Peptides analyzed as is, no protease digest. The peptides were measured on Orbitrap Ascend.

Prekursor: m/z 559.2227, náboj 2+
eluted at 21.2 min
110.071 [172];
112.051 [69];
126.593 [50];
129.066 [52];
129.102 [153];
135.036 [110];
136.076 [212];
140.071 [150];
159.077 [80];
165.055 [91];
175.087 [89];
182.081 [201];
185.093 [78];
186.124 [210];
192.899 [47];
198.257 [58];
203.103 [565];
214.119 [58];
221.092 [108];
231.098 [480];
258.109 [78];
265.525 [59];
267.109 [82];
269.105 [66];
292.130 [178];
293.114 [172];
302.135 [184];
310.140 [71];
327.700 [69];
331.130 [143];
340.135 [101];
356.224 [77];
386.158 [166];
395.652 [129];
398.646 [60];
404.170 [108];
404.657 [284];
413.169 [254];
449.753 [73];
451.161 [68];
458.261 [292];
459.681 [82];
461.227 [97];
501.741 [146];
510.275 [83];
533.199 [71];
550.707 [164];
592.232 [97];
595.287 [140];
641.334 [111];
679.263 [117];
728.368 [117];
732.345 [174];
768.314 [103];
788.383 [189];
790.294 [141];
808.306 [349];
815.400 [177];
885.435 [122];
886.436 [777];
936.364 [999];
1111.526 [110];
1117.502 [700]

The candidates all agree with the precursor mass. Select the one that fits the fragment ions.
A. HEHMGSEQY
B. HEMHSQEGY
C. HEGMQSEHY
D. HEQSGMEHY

Answer: A

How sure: 0.99
What each peak is: 110.071 (Imm-H); 136.076 (Imm-Y); 182.081 (y1); 267.109 (b2); 292.130 (y2-H2O); 293.114 (y2-NH3); 310.140 (y2); 331.130 (b6-H2O^2); 340.135 (b6^2); 386.158 (b3-H2O); 395.652 (b7-H2O^2); 404.170 (b3); 404.657 (b7^2); 459.681 (b8-H2O^2); 550.707 (parent-NH3^2); 592.232 (b5); 679.263 (b6); 790.294 (b7-H2O); 808.306 (b7); 936.364 (b8)